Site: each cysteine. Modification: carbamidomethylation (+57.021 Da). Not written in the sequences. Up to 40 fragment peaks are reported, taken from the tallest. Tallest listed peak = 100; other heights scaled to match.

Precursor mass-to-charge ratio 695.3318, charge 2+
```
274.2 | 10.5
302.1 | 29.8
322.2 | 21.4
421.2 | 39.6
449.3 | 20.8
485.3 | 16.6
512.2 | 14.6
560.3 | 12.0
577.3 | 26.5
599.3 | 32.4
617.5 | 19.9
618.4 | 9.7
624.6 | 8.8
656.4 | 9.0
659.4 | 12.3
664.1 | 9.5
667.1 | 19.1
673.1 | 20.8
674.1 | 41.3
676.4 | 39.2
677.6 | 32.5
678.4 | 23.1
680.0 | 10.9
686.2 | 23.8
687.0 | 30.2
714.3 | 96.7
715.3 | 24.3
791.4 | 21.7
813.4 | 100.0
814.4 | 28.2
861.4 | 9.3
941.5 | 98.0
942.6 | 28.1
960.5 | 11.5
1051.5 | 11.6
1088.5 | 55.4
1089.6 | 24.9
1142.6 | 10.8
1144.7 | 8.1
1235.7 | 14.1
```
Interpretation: GPFFQVDNYFR
How sure: secure
PTMs: none | Chemical formula: C67H88N16O17 | Theoretical neutral mass: 1388.6513 Da | Backbone bonds with an ion: 9 of 10 | Protein: Uncharacterized protein (Tb09.160.4750, Q38ET1) | Position in protein: 171-181 | Organism: Trypanosoma brucei | Precursor neutral mass: 1388.649 Da
Ion assignments:
813.4: y6
941.5: y7
714.3: y5
1088.5: y8
421.2: a4
676.4: b6
599.3: y4
302.1: b3
814.4: y6 13C
942.6: y7 13C
577.3: b5
1089.6: y8 13C
715.3: y5 13C
791.4: b7
322.2: y2
449.3: b4
667.1: y10^2
485.3: y3
1235.7: y9
659.4: b6-17
560.3: b5-17
1051.5: b9-17
274.2: a3

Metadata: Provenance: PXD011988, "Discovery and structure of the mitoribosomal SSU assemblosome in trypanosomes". The sample was taken from Trypanosoma brucei brucei TREU927. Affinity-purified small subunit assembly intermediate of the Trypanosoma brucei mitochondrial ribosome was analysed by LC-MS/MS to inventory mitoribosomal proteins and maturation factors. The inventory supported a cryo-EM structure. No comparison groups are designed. Recorded for this sample: strain: TREU927; material: affinity-purified mitoribosomal small subunit assembly intermediate. The proteins were cleaved with trypsin. The instrument was LTQ Orbitrap Elite. Low-resolution MS/MS; allow 0.5 m/z on fragment masses.